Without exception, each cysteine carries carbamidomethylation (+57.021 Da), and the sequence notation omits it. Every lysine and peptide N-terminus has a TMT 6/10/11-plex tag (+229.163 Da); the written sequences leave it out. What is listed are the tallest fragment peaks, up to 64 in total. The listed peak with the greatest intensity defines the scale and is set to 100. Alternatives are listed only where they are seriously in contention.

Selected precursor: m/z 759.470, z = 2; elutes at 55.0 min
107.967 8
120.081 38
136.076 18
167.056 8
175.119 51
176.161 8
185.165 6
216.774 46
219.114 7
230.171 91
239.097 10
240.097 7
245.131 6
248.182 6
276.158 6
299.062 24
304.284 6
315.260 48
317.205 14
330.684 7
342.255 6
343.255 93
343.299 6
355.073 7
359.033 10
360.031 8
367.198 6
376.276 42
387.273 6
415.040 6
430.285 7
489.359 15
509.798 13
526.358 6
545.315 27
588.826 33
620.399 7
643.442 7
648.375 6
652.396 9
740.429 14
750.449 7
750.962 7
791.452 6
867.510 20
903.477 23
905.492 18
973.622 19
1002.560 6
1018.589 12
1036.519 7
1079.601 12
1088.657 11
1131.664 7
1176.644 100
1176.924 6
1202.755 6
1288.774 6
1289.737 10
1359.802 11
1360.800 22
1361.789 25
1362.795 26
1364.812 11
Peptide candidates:
- SLDVFNIILVR (99%)
Elemental formula: C68[13C]4H121N16[15N]O18
Bond coverage: 8 of 10
Protein match: Vacuolar protein sorting 13 homolog C (Vps13c, A0A8I5ZMR7)
Taxon: Rattus norvegicus
Stretches of unproven order: V4-F5, L9-V10
Fragment ions: tag ion = 230.171, y1 = 175.119, immonium F = 120.081, b3 = 545.315, y8 = 973.622, b6 = 905.492, b1 = 317.205, b7 = 1018.589, y9 = 1088.657, b2 = 430.285, parent-NH3²⁺ = 750.962, b8 = 1131.664, y3 = 387.273, b5 = 791.452

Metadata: Sample species: Rattus norvegicus. Sample conditions: material: adenohypophysis; multiplexed conditions: negative control and GnRH (gonadorelin) treated. The protein sample was treated with trypsin for digestion. Fragment spectra were generated by HCD and measured on Q Exactive HF.